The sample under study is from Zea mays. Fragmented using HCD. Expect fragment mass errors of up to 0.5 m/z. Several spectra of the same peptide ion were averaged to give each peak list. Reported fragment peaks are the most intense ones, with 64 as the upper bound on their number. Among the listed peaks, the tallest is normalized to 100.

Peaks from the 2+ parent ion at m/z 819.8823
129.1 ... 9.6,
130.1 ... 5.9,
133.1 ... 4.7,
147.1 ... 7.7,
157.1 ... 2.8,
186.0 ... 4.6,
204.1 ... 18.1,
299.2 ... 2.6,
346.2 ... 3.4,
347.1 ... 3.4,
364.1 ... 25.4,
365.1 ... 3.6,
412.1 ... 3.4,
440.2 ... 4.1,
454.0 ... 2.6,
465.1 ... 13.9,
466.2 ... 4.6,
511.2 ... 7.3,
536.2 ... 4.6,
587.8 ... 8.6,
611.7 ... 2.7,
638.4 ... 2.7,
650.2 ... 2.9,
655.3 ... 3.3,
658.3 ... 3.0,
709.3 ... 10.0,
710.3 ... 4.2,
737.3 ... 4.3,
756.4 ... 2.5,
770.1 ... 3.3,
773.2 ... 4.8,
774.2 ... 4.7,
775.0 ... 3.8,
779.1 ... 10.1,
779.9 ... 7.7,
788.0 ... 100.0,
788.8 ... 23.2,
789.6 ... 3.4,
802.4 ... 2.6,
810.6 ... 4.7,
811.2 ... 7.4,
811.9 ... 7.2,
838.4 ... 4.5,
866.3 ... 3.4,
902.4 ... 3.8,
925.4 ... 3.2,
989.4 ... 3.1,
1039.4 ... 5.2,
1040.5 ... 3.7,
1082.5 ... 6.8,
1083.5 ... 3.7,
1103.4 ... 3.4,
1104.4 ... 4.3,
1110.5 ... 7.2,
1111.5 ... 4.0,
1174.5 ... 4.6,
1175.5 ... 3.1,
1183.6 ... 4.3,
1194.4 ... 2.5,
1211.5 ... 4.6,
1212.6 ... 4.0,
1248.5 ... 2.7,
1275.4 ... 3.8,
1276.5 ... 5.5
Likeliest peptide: RGILAM(+15.99)DESNATC(+57.02)GK, probability 99%
Modifications: oxidation on M6 and carbamidomethylation on C13; Cleavages seen: 11 of 14
Annotation:
129.1 ... 9.6 a1 or y1-H2O,
130.1 ... 5.9 ?,
133.1 ... 4.7 ?,
147.1 ... 7.7 y1,
157.1 ... 2.8 ?,
186.0 ... 4.6 ?,
204.1 ... 18.1 y2,
299.2 ... 2.6 a3,
346.2 ... 3.4 y3-H2O,
347.1 ... 3.4 ?,
364.1 ... 25.4 y3,
365.1 ... 3.6 y3 iso1,
412.1 ... 3.4 a4,
440.2 ... 4.1 b4,
454.0 ... 2.6 ?,
465.1 ... 13.9 y4,
466.2 ... 4.6 y4 iso1,
511.2 ... 7.3 b5,
536.2 ... 4.6 y5,
587.8 ... 8.6 b11 2+,
611.7 ... 2.7 ?,
638.4 ... 2.7 ?,
650.2 ... 2.9 y6,
655.3 ... 3.3 ?,
658.3 ... 3.0 b6,
709.3 ... 10.0 b13-H2O 2+,
710.3 ... 4.2 ?,
737.3 ... 4.3 y7,
756.4 ... 2.5 ?,
770.1 ... 3.3 ?,
773.2 ... 4.8 ?,
774.2 ... 4.7 ?,
775.0 ... 3.8 ?,
779.1 ... 10.1 ?,
779.9 ... 7.7 ?,
788.0 ... 100.0 ?,
788.8 ... 23.2 ?,
789.6 ... 3.4 ?,
802.4 ... 2.6 ?,
810.6 ... 4.7 ?,
811.2 ... 7.4 ?,
811.9 ... 7.2 ?,
838.4 ... 4.5 ?,
866.3 ... 3.4 y8,
902.4 ... 3.8 b8,
925.4 ... 3.2 ?,
989.4 ... 3.1 b9,
1039.4 ... 5.2 ?,
1040.5 ... 3.7 ?,
1082.5 ... 6.8 ?,
1083.5 ... 3.7 ?,
1103.4 ... 3.4 b10,
1104.4 ... 4.3 ?,
1110.5 ... 7.2 ?,
1111.5 ... 4.0 ?,
1174.5 ... 4.6 b11,
1175.5 ... 3.1 b11 iso1,
1183.6 ... 4.3 ?,
1194.4 ... 2.5 ?,
1211.5 ... 4.6 ?,
1212.6 ... 4.0 ?,
1248.5 ... 2.7 ?,
1275.4 ... 3.8 b12,
1276.5 ... 5.5 ?